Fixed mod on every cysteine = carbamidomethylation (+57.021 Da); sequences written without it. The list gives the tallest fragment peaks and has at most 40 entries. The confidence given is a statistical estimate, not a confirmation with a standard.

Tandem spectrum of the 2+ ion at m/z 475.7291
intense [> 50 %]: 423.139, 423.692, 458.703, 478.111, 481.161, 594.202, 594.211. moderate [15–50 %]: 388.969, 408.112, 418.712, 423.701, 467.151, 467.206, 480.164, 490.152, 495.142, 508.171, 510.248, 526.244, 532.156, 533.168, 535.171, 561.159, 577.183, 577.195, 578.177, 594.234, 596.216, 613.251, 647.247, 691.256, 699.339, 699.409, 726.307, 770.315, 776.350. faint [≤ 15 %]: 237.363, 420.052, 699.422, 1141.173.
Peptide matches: {"NHY[+79.9663]VPLK": "98%"}
PTMs: phosphorylation on Y3
Monoisotopic mass: 949.4423 Da
Error: +1.4 ppm
Matched intensity: 31%
Bonds covered: 5 of 6
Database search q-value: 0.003
Protein's organism: Homo sapiens
Order taken from the database: L6-K7
Labelled peaks: 594.21 b4, 478.11 b3-NH3, 467.15 a3, 467.21 precursor-NH3++, 480.16 int. HY[+79.9663]V, 699.34 y5, 495.14 b3, 418.71 y6++, 691.26 b5, 577.18 b4-NH3

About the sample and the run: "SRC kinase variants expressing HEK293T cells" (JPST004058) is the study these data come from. organism=Homo sapiens. Lysate digested with EasyPep Mini kit; phosphopeptides enriched with High-Select TiO2 kit; LC-MS/MS. Experimental condition: strain: HEK293T; material: cell lysate; extract: TiO2 phosphopeptide enrichment. Digestion: trypsin.